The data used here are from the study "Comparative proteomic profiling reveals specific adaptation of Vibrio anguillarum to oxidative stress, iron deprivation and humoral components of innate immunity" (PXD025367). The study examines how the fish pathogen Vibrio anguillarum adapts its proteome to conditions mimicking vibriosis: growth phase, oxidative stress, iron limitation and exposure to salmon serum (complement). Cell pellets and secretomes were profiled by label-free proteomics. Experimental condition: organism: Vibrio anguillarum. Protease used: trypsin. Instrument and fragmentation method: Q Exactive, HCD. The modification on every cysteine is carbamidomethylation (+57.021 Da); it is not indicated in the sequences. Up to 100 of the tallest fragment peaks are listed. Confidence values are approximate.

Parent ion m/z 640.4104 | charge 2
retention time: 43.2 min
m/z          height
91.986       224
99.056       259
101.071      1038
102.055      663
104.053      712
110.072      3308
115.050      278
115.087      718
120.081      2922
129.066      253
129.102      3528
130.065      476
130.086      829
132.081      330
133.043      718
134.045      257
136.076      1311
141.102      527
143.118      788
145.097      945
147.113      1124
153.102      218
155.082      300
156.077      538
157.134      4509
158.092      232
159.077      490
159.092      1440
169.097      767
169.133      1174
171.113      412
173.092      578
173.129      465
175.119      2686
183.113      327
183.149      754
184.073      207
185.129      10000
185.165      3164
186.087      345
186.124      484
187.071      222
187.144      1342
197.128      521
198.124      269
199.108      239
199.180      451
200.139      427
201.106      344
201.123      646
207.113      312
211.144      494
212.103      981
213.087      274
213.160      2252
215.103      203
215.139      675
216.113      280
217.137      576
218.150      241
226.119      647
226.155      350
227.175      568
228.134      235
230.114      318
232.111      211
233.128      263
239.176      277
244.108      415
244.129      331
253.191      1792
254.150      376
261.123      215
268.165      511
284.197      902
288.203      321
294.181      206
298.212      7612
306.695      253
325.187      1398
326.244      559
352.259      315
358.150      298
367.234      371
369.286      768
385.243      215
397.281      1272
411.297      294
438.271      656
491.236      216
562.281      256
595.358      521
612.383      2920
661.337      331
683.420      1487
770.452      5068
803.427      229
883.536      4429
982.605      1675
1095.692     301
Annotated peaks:
- y1, 175.119
- y2, 288.203
- y5, 612.383
- y6, 683.420
- y7, 770.452
- y8, 883.536
- y9, 982.605
- y10, 1095.692
- b2, 185.129
- b3, 298.212
- b4, 397.281
- y1-NH3, 158.092
- y5-NH3, 595.358
- a2, 157.134
- a4, 369.286
- AP-CO internal, 141.102
- SA internal, 159.077
- AP internal, 169.097
- LS-CO internal, 173.129
- LS-H2O internal, 183.113
- LV-CO internal, 185.165
- LL-CO internal, 199.180
- NL-CO internal, 200.139
- LS internal, 201.123
- PN internal, 212.103
- LV internal, 213.160
- LL internal, 227.175
- NL internal, 228.134
- PNL internal, 325.187
- LLV internal, 326.244
- PNLL internal, 438.271
Assignment: ALLVLSAPNLLR
Probability: 99%
Could also be: n/a
Formula: C59H106N16O15
Monoisotopic mass: 1278.8024 Da
Error: +3.0 ppm
Matched intensity: 57%
Bonds covered: 8 of 11
Termini: one end was not made by the enzyme